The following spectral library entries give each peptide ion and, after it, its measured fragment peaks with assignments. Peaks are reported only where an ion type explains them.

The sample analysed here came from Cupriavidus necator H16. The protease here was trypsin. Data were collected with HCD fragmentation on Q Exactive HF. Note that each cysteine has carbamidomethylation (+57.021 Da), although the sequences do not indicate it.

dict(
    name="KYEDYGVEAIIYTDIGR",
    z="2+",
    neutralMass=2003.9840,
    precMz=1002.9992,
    Mz=np.array([143.118, 171.113, 175.119, 232.140, 292.165, 345.225, 357.177, 408.140, 421.208, 518.227, 536.235, 561.304, 671.301, 699.299, 724.364, 827.395, 837.448, 855.386, 950.530, 993.997, 994.492, 1021.568, 1055.469, 1150.612, 1168.556, 1249.680, 1281.645, 1306.702, 1469.767, 1584.790, 1660.778, 1713.832, 1876.906]),
    int=np.array([162, 167, 419, 149, 186, 609, 117, 184, 212, 140, 504, 186, 126, 303, 444, 141, 603, 340, 315, 157, 285, 582, 139, 820, 248, 273, 213, 999, 605, 335, 152, 421, 268]),
    annotation=["internal IG-28", "internal IG", "y1", "y2", "b2", "y3", "internal GVEA", "internal YED", "b3", "b4-18", "b4", "y5", "a5", "b5", "y6", "a7", "y7", "b7", "y8", "prec-18^2+", "prec-17^2+", "y9", "b9", "y10", "b10", "y11", "b11", "y12", "y13", "y14", "b14", "y15", "y16"]
)
Reliability: 99%

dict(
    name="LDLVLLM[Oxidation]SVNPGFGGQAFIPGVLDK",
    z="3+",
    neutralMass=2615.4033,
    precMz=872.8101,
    Mz=np.array([185.165, 186.087, 212.103, 213.160, 229.118, 254.150, 262.140, 302.151, 328.186, 342.202, 367.234, 375.224, 413.275, 416.193, 441.271, 448.184, 482.261, 526.360, 544.251, 554.355, 610.358, 628.367, 667.439, 741.451, 751.904, 814.474, 888.519, 959.558, 982.570, 1000.581, 1114.619, 1144.637, 1201.659, 1348.722, 1405.746, 1502.801]),
    int=np.array([32, 35, 35, 31, 60, 90, 70, 31, 53, 170, 66, 129, 51, 35, 169, 60, 98, 34, 115, 121, 57, 999, 78, 172, 155, 82, 272, 227, 50, 38, 87, 66, 146, 35, 31, 68]),
    annotation=["internal LV-28", "internal GQ", "internal NP", "internal LV", "b2", "internal PGV", "y2", "internal PGF", "internal DLV", "b3", "internal IPGV", "y3", "a4", "internal NPGF", "b4", "internal M[Oxidation]SVN", "internal PGVLD", "a5", "internal PGFGGQ", "b5", "y6-18", "y6", "b6", "y7", "y15^2+", "b7", "y8", "y9", "b9-18", "b9", "b10", "y11", "y12", "y13", "y14", "y15"]
)
Reliability: 99%

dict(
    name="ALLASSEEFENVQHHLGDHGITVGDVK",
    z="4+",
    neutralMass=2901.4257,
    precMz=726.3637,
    Mz=np.array([199.181, 217.082, 227.175, 228.170, 246.181, 272.160, 298.213, 346.124, 369.249, 418.230, 433.156, 463.259, 618.345, 674.355, 680.337, 701.355, 742.885, 744.366, 787.382, 788.451, 798.404, 806.915, 807.421, 816.392, 845.403, 856.453, 869.081, 906.776, 913.472, 925.511, 968.984, 969.486, 977.991, 1051.525, 1097.560, 1107.037, 1107.537, 1116.047, 1172.052, 1210.645, 1224.084, 1267.601, 1347.705]),
    int=np.array([99, 137, 68, 82, 999, 114, 645, 80, 106, 120, 92, 86, 138, 125, 70, 120, 200, 142, 198, 164, 124, 103, 116, 294, 589, 108, 529, 222, 279, 233, 83, 113, 345, 432, 199, 79, 119, 309, 107, 93, 131, 158, 88]),
    annotation=["internal LL-28", "internal SE", "internal LL", "y2-18", "y2", "internal LAS", "b3", "internal SEE", "b4", "y4", "internal SSEE", "y9^2+", "y6", "y13^2+", "y25^4+", "y19^3+", "y14^2+", "y20^3+", "y21^3+", "y8", "y15-17^2+", "y15^2+", "y15^2+ 13C", "y22^3+", "y23^3+", "y16^2+", "y24^3+", "y25^3+", "y17^2+", "y9", "y18-18^2+", "y18-17^2+", "y18^2+", "y19^2+", "y11", "y20-18^2+", "y20-17^2+", "y20^2+", "y21-17^2+", "y12", "y22^2+", "y23^2+", "y13"]
)
Reliability: 99%